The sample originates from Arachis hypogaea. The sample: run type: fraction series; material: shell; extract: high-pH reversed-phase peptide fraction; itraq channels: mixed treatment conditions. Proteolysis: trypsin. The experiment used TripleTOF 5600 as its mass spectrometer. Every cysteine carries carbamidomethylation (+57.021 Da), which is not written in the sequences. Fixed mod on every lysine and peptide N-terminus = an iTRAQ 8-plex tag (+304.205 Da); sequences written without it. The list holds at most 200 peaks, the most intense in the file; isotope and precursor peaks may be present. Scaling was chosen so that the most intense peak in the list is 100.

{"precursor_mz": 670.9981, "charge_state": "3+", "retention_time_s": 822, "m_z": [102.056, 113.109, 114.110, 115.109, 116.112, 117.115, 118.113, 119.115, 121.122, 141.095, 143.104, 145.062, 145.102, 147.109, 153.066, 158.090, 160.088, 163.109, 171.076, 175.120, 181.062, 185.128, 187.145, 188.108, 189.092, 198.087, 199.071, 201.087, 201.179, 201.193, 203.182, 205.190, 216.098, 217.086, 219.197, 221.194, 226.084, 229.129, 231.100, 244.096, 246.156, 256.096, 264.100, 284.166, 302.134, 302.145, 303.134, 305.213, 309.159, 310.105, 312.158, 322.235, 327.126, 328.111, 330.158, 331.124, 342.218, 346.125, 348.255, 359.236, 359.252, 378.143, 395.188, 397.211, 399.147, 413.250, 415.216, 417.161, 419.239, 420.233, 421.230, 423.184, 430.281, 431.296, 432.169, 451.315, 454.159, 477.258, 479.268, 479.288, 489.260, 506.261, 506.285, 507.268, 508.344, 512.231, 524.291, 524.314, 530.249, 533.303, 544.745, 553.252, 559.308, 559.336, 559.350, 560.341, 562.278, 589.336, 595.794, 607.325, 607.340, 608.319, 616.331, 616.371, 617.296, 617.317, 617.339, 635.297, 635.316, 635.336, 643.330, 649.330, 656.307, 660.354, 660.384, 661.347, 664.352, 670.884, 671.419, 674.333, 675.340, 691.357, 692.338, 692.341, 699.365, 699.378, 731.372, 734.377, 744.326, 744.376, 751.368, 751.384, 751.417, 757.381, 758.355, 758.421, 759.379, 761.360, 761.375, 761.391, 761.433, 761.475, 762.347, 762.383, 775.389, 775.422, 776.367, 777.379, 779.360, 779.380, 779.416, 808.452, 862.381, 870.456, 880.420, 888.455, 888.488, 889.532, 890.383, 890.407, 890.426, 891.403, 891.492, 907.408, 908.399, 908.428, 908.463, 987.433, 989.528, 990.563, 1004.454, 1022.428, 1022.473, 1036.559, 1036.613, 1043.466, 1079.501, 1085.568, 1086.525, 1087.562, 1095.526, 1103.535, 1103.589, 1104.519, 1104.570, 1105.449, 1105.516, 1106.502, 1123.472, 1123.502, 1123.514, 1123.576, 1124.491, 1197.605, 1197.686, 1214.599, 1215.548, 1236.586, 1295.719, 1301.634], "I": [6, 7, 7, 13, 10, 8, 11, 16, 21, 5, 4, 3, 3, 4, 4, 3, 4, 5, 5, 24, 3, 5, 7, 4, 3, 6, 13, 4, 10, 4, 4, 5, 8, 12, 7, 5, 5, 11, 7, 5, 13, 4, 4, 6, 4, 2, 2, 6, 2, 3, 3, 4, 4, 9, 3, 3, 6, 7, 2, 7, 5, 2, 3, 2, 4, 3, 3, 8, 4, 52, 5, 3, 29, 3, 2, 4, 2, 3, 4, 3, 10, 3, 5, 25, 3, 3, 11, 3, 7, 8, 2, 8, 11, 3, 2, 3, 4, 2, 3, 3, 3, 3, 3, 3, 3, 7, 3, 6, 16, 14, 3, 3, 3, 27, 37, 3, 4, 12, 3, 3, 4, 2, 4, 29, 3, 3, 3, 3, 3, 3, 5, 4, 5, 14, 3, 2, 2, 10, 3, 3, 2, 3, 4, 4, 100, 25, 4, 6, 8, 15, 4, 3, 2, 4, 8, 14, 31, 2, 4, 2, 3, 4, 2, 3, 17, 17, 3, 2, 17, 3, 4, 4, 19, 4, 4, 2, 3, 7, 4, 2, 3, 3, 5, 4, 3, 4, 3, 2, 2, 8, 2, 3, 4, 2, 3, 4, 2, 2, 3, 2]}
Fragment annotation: 175.120 (y1 +R), 246.156 (y2 +A), 359.236 (y3 +L), 430.281 (y4 +A), 775.389 (y7 +DTE), 888.488 (y8 +L), 989.528 (y9 +T), 1103.589 (y10 +N), 420.233 (b1 +D), 507.268 (b2 +S), 635.336 (b3 +Q), 692.341 (b4 +G), 779.380 (b5 +S), 908.428 (b6 +E), 1022.473 (b7 +N), 1123.502 (b8 +T), 1236.586 (b9 +L), 158.090 (y1-NH3), 229.129 (y2-NH3), 342.218 (y3-NH3), 413.250 (y4-NH3), 643.330 (y6-NH3), 757.381 (y7-H2O), 758.355 (y7-NH3), 870.456 (y8-H2O), 1085.568 (y10-H2O), 1086.525 (y10-NH3), 1214.599 (y11-H2O), 1301.634 (y12-H2O), 489.260 (b2-H2O), 617.317 (b3-H2O), 674.333 (b4-H2O), 761.360 (b5-H2O), 762.347 (b5-NH3), 890.426 (b6-H2O), 891.403 (b6-NH3), 1004.454 (b7-H2O), 1106.502 (b8-NH3), 479.268 (a2), 607.340 (a3), 1095.526 (a8), 145.062 (int(GS)), 185.128 (int(AL)), 198.087 (int(SQ-H2O)), 201.087 (int(EA)), 216.098 (int(SQ)), 231.100 (int(TE)), 302.134 (int(TEA)), 331.124 (int(SEN)), 346.125 (int(DTE)), 417.161 (int(DTEA)), 102.056 (imm(E)), 305.213 (cleaved tag), 113.109 (reporter), 114.110 (reporter), 115.109 (reporter), 116.112 (reporter), 117.115 (reporter), 118.113 (reporter), 119.115 (reporter), 121.122 (reporter)
Rank 1: DSQGSENTLDTEALAR
Confidence: 0.99
Modifications: only the fixed ones | Formula: C74[13C]7H135N24[15N]O34 | Monoisotopic mass: 2009.9808 Da | Explained intensity: 51% | Bonds covered: 13 of 15 | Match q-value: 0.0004 | Protein: Cysteine proteinase inhibitor (Ahy_A08g040602, A0A445C0E0) | Organism: Arachis hypogaea | Observed mass: 2009.972 Da | Order not fixed by the main ion series: D10-E12